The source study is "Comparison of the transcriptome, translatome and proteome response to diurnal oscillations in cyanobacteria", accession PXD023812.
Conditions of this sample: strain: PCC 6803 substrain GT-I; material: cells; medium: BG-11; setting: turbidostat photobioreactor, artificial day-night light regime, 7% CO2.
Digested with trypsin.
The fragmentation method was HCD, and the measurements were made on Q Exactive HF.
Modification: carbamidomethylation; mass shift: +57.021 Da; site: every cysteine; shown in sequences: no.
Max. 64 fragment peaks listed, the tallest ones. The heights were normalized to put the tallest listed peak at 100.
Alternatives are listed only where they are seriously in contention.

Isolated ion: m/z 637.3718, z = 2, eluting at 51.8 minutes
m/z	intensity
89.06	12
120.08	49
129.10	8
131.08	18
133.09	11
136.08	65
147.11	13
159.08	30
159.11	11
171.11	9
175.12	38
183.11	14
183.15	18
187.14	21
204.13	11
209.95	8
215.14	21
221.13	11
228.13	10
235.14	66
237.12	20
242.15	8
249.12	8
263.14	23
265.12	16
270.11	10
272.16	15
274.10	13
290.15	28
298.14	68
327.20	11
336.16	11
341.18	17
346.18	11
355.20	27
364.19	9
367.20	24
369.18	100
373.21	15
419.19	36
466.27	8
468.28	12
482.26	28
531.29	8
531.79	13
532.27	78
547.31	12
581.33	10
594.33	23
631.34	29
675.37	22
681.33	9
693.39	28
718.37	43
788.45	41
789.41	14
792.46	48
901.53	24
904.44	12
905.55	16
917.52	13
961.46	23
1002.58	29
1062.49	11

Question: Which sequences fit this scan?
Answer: SALTLIQSELAK (very strong)

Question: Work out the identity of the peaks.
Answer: 788.45: y7+; 159.08: b2+; 1002.58: y9+; 355.20: b4-H2O+; 901.53: y8+; 675.37: y6+; 131.08: a2+; 373.21: b4+; 272.16: b3+; 147.11: y1+; 547.31: y5+; 468.28: b5-H2O+; 129.10: y1-H2O+

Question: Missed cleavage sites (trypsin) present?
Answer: Missed sites: 0.

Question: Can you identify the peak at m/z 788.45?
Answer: The m/z 788.45 peak is y7+, meaning the last 7 residues (IQSELAK), charge 1+.

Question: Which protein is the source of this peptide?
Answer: Slr0637 protein (slr0637, Q55715), residues 206 to 217.

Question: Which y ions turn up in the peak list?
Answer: y1, y5, y6, y7, y8 and y9.